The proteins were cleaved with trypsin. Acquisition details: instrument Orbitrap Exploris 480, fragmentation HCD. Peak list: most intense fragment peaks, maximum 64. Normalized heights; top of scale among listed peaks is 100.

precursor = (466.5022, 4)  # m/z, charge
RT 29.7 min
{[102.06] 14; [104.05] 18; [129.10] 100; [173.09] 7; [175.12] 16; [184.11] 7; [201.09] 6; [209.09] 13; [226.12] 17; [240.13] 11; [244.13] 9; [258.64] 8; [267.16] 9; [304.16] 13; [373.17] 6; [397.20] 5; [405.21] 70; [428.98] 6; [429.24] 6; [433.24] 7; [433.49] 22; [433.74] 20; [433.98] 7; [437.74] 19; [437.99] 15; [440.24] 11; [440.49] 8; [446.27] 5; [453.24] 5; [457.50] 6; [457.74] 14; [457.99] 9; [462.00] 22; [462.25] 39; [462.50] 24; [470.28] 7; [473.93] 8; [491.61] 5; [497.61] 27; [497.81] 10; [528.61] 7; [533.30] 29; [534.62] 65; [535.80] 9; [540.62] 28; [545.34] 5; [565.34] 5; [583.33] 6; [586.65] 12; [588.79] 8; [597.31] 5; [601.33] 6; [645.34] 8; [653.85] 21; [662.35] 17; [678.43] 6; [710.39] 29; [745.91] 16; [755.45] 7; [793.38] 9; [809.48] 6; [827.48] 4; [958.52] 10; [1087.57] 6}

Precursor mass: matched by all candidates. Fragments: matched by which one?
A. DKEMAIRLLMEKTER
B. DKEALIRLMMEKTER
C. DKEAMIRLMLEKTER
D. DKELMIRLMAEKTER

Answer: B
Per candidate, the matched b and y ions number 16 for A, 20 for B, 15 for C and 13 for D.

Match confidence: very high
Peak identities:
102.06  immonium E
104.05  immonium M
173.09  internal-EA-28
175.12  y1
201.09  internal-EA
226.12  b2-18
244.13  b2
258.64  y4-17^2+
267.16  y4^2+
304.16  y2
373.17  b3
397.20  y6^2+
405.21  y3
437.74  y14^4+
437.99  y14^4+ isotope
462.00  precursor-18^4+
462.25  precursor-17^4+
462.50  precursor-17^4+ isotope
470.28  b8^2+
473.93  y11^3+
497.61  y12^3+
533.30  y4
535.80  b9^2+
540.62  y13^3+
588.79  y9-17^2+
597.31  y9^2+
601.33  b10^2+
645.34  y10-17^2+
653.85  y10^2+
662.35  y5
710.39  y11^2+
745.91  y12^2+
793.38  y6